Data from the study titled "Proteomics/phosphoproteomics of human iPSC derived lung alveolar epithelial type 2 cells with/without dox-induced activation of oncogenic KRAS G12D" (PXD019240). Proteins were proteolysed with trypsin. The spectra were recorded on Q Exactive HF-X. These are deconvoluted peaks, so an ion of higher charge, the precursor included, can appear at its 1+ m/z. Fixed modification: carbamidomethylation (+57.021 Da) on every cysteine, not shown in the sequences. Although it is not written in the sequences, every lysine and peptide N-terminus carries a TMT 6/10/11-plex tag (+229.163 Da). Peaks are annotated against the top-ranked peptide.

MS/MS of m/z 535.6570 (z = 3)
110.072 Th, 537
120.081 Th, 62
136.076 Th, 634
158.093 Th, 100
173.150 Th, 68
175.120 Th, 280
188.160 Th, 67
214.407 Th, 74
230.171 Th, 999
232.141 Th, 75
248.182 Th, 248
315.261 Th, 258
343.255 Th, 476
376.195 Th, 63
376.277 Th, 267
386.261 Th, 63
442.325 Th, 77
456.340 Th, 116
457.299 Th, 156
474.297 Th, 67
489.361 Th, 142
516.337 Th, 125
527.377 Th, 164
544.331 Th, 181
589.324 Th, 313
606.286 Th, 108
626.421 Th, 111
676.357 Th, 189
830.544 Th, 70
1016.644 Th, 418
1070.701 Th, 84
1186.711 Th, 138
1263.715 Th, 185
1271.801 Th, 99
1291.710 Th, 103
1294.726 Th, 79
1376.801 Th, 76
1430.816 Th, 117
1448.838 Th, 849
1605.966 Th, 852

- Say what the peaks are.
  158.093 y(1)-NH3 | 175.120 y(1) | 230.171 tag ion | 232.141 y(2) | 315.261 a(1) | 343.255 b(1) | 474.297 b(2) | 589.324 b(3) | 676.357 b(4) | 830.544 y(6) | 1016.644 y(8)

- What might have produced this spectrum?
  {"LMDSVALKGGR": "firm, 99%"}

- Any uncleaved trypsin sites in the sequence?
  1, C-terminal to K8.

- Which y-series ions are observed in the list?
  y1, y2, y6 and y8.